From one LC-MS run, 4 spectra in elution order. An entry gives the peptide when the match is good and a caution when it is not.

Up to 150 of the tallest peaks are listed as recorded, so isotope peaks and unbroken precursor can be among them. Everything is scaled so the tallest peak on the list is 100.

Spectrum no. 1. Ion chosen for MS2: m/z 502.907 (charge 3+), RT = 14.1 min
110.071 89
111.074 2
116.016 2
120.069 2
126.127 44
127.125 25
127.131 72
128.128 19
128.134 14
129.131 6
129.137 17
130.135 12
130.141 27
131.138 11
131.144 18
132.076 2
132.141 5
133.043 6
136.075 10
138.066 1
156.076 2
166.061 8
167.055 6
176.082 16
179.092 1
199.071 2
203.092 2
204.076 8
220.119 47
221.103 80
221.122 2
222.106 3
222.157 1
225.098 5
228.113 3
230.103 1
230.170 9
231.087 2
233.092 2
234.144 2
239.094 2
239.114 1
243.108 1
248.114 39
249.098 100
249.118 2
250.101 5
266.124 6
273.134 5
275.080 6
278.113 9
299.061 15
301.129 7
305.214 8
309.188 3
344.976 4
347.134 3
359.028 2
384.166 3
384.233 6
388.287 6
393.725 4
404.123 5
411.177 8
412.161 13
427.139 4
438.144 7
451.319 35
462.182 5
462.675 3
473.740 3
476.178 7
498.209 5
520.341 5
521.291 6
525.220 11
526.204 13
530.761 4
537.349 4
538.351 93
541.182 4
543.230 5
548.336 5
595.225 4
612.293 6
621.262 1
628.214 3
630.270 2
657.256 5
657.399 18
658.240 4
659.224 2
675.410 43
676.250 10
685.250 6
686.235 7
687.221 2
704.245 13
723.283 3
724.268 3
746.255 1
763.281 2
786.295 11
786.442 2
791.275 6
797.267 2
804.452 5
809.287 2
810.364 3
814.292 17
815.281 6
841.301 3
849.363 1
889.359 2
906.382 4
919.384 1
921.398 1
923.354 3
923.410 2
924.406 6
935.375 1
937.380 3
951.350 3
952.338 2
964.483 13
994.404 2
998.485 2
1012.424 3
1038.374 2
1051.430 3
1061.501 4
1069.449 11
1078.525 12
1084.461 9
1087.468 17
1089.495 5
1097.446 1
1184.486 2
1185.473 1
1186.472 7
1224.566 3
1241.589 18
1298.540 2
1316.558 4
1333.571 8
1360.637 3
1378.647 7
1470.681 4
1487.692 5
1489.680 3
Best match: QHYNC(+57.02)EHSK(+304.21) (almost certain, 99%)
Share of listed intensity explained: 67% | Protein: Serpin H1 (Serpinh1, P19324) | Measured neutral mass: 1505.699 Da | Order not shown by the fragments: none
Peaks accounted for: 451.319 (y1 +K(+304.21)), 538.351 (y2 +S), 675.410 (y3 +H), 804.452 (y4 +E), 964.483 (y5 +C(+57.02)), 1078.525 (y6 +N), 1241.589 (y7 +Y), 1378.647 (y8 +H), 266.124 (b2 +QH), 543.230 (b4 +YN), 520.341 (y2-H2O), 657.399 (y3-H2O), 786.442 (y4-H2O), 393.725 (y4-H2O^2), 473.740 (y5-H2O^2), 1061.501 (y6-NH3), 530.761 (y6-H2O^2), 1224.566 (y7-NH3), 612.293 (y7-H2O^2), 1360.637 (y8-H2O), 248.114 (b2-H2O), 249.098 (b2-NH3), 411.177 (b3-H2O), 412.161 (b3-NH3), 525.220 (b4-H2O), 526.204 (b4-NH3), 685.250 (b5-H2O), 686.235 (b5-NH3), 814.292 (b6-H2O), 815.281 (b6-NH3), 951.350 (b7-H2O), 952.338 (b7-NH3), 476.178 (b7-H2O^2), 1038.374 (b8-H2O), 225.098 (int HS), 273.134 (int HY-CO), 275.080 (int NC(+57.02)), 278.113 (int YN), 301.129 (int HY), 404.123 (int NC(+57.02)E), 427.139 (int C(+57.02)EH), 438.144 (int YNC(+57.02)), 541.182 (int NC(+57.02)EH), 110.071 (Imm-H), 133.043 (Imm-C(cam)), 136.075 (Imm-Y), 305.214 (tag ion), 126.127 (reporter ion), 127.125 (reporter ion), 127.131 (reporter ion), 128.128 (reporter ion), 128.134 (reporter ion), 129.131 (reporter ion), 129.137 (reporter ion), 130.135 (reporter ion), 130.141 (reporter ion), 131.138 (reporter ion), 131.144 (reporter ion), 132.141 (reporter ion), 111.074 (Imm-H isotope), 249.118 (b2-H2O isotope), 250.101 (b2-NH3 isotope)

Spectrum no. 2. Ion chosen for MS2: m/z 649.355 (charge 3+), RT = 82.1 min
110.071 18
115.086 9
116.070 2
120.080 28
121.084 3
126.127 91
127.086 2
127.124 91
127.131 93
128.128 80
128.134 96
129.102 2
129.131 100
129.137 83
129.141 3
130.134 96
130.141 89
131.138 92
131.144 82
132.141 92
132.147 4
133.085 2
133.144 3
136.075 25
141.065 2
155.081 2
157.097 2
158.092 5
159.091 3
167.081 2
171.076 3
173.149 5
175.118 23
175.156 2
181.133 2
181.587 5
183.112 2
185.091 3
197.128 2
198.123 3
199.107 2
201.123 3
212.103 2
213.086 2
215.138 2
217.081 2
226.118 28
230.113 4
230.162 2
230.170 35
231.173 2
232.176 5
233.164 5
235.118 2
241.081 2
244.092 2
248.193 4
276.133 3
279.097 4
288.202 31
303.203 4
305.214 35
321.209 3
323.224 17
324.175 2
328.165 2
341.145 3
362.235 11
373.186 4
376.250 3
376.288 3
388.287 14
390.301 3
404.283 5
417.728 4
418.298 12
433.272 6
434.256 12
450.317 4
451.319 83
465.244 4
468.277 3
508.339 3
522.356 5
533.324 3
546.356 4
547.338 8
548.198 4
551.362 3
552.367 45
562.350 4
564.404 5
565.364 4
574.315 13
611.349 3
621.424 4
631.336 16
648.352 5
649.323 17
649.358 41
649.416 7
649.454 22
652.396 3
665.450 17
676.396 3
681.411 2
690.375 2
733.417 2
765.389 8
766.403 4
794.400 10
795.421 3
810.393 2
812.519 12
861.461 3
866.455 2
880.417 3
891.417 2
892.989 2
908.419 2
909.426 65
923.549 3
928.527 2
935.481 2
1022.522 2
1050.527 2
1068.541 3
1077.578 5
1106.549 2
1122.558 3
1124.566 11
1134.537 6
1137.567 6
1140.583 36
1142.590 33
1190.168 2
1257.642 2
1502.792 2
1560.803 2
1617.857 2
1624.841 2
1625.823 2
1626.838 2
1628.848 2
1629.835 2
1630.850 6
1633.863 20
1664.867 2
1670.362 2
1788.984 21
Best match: (+304.21)-GPN(+0.98)GYDPQFITK(+304.21) (almost certain, 98%)
Share of listed intensity explained: 70% | Protein: Putative helicase MOV-10 (Mov10, P23249) | Measured neutral mass: 1945.043 Da | Order not shown by the fragments: P2-N3, P7-Q8
Peaks accounted for: 451.319 (y1 +K(+304.21)), 552.367 (y2 +T), 665.450 (y3 +I), 812.519 (y4 +F), 362.235 (b1 +(+304.21)-G), 574.315 (b3 +PN(+0.98)), 631.336 (b4 +G), 794.400 (b5 +Y), 909.426 (b6 +D), 1134.537 (b8 +PQ), 923.549 (y5-NH3), 891.417 (b6-H2O), 766.403 (a5), 1106.549 (a8), 649.358 (precursor^3), 341.145 (int DPQ), 373.186 (int PQF), 548.198 (int PN(+0.98)GYD), 120.080 (Imm-F), 136.075 (Imm-Y), 305.214 (tag ion), 126.127 (reporter ion), 127.124 (reporter ion), 127.131 (reporter ion), 128.128 (reporter ion), 128.134 (reporter ion), 129.131 (reporter ion), 129.137 (reporter ion), 129.141 (reporter ion), 130.134 (reporter ion), 130.141 (reporter ion), 131.138 (reporter ion), 131.144 (reporter ion), 132.141 (reporter ion), 132.147 (reporter ion), 133.144 (reporter ion), 121.084 (Imm-F isotope)

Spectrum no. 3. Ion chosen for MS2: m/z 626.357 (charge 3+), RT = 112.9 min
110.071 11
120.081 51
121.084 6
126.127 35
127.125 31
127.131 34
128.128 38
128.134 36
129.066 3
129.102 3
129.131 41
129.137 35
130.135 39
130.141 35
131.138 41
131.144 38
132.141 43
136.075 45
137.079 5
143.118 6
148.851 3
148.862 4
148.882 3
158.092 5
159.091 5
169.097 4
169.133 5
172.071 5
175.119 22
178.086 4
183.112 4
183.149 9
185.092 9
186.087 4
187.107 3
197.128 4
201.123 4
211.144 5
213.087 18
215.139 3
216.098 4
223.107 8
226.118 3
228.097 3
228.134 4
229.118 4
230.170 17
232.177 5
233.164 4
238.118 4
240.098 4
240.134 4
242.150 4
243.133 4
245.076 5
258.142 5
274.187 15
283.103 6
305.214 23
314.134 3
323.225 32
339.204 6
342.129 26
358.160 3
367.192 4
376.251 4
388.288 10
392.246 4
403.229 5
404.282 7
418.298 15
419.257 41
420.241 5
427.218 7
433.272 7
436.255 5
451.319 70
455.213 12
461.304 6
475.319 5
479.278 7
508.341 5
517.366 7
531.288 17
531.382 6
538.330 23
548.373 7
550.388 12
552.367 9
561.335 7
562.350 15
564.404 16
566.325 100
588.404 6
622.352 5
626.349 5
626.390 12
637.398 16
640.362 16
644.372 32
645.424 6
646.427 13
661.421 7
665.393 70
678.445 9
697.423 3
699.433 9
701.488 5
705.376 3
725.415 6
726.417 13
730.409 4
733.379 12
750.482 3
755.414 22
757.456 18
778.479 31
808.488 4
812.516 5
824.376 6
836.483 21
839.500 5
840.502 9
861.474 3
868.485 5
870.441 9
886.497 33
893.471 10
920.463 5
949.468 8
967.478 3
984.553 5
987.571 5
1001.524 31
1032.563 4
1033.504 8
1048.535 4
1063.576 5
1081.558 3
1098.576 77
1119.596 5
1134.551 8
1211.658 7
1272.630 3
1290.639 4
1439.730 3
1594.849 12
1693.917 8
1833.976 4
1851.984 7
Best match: (+304.21)-NFVLPDEIIQEVR isolated at M+1 (almost certain, 99%)
Share of listed intensity explained: 60% | Protein: MRG/MORF4L-binding protein (Mrgbp, Q9DAT2) | Measured neutral mass: 1876.049 Da (M+1 peak) | Order not shown by the fragments: none
Peaks accounted for: 175.119 (y1 +R), 274.187 (y2 +V), 403.229 (y3 +E), 531.288 (y4 +Q), 644.372 (y5 +I), 757.456 (y6 +I), 886.497 (y7 +E), 1001.524 (y8 +D), 1098.576 (y9 +P), 1211.658 (y10 +L), 419.257 (b1 +(+304.21)-N), 566.325 (b2 +F), 665.393 (b3 +V), 778.479 (b4 +L), 1119.596 (b7 +PDE), 158.092 (y1-NH3), 868.485 (y7-H2O), 1081.558 (y9-NH3), 538.330 (a2), 637.398 (a3), 750.482 (a4), 183.149 (int LP-CO), 185.092 (int PD-CO), 201.123 (int EV-CO), 211.144 (int LP), 213.087 (int PD), 215.139 (int EI-CO), 229.118 (int EV), 242.150 (int IQ), 243.133 (int EI), 245.076 (int DE), 342.129 (int PDE), 358.160 (int DEI), 455.213 (int LPDE), 120.081 (Imm-F), 305.214 (tag ion), 126.127 (reporter ion), 127.125 (reporter ion), 127.131 (reporter ion), 128.128 (reporter ion), 128.134 (reporter ion), 129.131 (reporter ion), 129.137 (reporter ion), 130.135 (reporter ion), 130.141 (reporter ion), 131.138 (reporter ion), 131.144 (reporter ion), 132.141 (reporter ion), 121.084 (Imm-F isotope)

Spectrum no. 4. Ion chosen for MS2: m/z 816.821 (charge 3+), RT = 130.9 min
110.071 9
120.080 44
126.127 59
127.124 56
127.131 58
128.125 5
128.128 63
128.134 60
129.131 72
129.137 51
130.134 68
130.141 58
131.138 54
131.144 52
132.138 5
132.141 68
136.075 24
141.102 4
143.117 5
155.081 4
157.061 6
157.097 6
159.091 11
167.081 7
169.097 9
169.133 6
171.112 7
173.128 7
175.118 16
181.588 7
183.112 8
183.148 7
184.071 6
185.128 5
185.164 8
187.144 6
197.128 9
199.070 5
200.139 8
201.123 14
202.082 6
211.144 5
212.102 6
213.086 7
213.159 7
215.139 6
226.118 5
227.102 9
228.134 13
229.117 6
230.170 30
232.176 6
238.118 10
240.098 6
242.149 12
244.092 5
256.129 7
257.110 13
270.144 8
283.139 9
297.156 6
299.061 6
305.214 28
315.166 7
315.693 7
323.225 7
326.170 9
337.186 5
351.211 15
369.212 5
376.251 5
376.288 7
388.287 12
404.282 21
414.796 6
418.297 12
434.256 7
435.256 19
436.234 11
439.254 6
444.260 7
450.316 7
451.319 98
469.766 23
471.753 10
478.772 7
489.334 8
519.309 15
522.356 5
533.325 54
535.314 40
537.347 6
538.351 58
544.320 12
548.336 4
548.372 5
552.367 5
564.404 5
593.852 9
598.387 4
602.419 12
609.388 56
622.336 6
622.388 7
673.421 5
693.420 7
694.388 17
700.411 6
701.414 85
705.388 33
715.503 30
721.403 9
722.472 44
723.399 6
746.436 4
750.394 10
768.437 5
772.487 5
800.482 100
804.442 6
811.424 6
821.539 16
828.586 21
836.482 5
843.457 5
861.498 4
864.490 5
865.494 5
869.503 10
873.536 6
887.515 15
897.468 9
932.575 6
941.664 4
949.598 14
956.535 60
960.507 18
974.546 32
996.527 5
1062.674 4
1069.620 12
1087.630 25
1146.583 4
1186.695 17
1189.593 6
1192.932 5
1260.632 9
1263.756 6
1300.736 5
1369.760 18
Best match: not identified
Measured neutral mass: 2447.441 Da

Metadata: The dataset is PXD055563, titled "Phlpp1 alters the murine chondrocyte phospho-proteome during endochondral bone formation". The analysed material came from Mus musculus. Conditions of this sample: material: chondrocytes; extract: total protein (unenriched); fraction: 02. The protease here was trypsin. The measurements were made on Orbitrap Fusion Lumos.